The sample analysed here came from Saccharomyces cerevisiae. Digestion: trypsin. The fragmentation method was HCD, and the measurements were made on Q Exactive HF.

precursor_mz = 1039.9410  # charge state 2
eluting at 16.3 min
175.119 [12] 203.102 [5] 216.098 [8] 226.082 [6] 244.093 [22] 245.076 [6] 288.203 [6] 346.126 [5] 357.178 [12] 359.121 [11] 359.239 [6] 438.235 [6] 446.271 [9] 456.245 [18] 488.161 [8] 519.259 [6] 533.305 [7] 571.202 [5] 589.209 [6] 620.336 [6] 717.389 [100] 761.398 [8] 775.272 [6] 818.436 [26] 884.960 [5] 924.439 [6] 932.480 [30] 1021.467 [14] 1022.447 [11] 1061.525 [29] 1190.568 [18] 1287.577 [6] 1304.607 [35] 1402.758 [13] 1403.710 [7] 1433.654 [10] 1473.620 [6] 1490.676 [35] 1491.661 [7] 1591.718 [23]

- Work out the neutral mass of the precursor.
  2077.867 Da, the result of (m/z minus 1.00728) times 2.

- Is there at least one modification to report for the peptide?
  No modification to report.

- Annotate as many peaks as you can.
  175.119 (y1) | 288.203 (y2) | 359.239 (y3) | 446.271 (y4) | 533.305 (y5) | 620.336 (y6) | 717.389 (y7) | 818.436 (y8) | 932.480 (y9) | 1061.525 (y10) | 1190.568 (y11) | 1304.607 (y12) | 1433.654 (y13) | 1490.676 (y14) | 1591.718 (y15) | 244.093 (b2) | 359.121 (b3) | 488.161 (b4) | 589.209 (b5) | 775.272 (b7) | 1287.577 (y12-NH3) | 226.082 (b2-H2O) | 571.202 (b5-H2O) | 216.098 (a2) | 245.076 (internal ED) | 346.126 (internal DET)

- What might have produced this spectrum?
  NEDETGENEENTPSSSAIR
P(correct): 99%
Also possible: -